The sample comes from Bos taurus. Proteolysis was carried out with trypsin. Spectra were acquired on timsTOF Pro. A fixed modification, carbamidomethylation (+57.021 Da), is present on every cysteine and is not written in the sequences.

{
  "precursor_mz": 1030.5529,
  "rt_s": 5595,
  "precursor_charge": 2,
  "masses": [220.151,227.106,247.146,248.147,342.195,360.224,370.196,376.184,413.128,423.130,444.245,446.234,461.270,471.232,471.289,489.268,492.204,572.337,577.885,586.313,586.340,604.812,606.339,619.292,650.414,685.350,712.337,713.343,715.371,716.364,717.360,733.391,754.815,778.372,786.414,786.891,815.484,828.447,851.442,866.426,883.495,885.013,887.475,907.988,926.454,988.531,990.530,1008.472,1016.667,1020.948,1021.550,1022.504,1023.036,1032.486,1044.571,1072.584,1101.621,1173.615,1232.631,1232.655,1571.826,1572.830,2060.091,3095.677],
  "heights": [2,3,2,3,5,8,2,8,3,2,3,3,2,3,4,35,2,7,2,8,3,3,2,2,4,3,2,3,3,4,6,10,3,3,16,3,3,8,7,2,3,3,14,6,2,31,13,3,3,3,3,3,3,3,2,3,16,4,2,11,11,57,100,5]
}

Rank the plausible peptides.
FVLEPELMLTSDITGPVAK 99%

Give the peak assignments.
247.146,b2
360.224,b3
444.245,y9²⁺
471.289,y5
489.268,b4
572.337,y6
586.313,b5
715.371,b6
786.414,y15²⁺
828.447,b7
887.475,y9
988.531,y10
1021.550,precursor-H2O²⁺
1044.571,a9
1072.584,b9
1101.621,y11
1173.615,b10
1232.655,y12
1571.826,y15
2060.091,precursor

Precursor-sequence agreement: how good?
m/z calculated: 1030.5528. Resulting error: +0.1 ppm.